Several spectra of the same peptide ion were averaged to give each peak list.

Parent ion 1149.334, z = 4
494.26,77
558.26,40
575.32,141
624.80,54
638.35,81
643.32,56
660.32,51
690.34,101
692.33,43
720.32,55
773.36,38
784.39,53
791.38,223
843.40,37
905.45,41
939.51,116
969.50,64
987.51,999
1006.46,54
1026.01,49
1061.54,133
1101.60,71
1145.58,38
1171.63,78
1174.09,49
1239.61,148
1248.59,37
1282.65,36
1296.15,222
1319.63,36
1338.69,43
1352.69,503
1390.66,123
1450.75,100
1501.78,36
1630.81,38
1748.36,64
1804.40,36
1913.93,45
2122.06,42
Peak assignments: 575.32 -> y7+; 690.34 -> y8+; 987.51 -> y11+; 494.26 -> y11++; 1171.63 -> y13+; 643.32 -> b6+; 843.40 -> b8+; 1006.46 -> b9+; 1248.59 -> b11+; 624.80 -> b11++; 1319.63 -> b12+; 660.32 -> b12++; 1390.66 -> b13+; 1026.01 -> b19++; 2122.06 -> b20+; 1061.54 -> b20++; 1145.58 -> b22++; 1174.09 -> b23++; 1239.61 -> b24++; 1296.15 -> b25++; 1352.69 -> b26++; 1450.75 -> b28++; 1630.81 -> b32++; 1804.40 -> b35++; 969.50 -> y11-H2O+
Call: RQVSGDEAYLEAAPLAELHAPAGMILPVTSGN[+0.9840]YAIPVTN[+0.9840]GSGAVGK
Certainty: 90%
PTMs: deamidation on N32 and deamidation on N39 | Calculated monoisotopic mass: 4593.3061 Da | Share of listed intensity explained: 77% | Bond coverage: 19 of 45

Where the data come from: Sample from Escherichia coli. For these spectra the fragmentation method was HCD.